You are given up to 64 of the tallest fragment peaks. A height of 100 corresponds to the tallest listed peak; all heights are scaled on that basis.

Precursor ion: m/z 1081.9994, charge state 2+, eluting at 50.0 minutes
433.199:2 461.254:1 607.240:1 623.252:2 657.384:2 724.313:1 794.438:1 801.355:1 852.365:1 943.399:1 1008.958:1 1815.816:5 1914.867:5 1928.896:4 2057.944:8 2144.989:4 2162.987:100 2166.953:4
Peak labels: 657.38 y_6; 794.44 y_7; 1914.87 y_17; 724.31 b_7; 1815.82 b_16; 1928.90 b_17; 2057.94 b_18; 2162.99 prec
Peptide matches:
* FTTTGDTIC(+57.02)DEQHPVILES (prob. 0.90)
Modified residues: carbamidomethylation on C9; Formula: C92H143N23O35S; Error: +0.2 ppm; Share of listed intensity explained: 87%; Cleavages seen: 7 of 18; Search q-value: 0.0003; Residues whose order the peaks leave open: F1-T2, T3-T7, I8-Q12, P14-I16

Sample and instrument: Proteolytic enzyme: trypsin.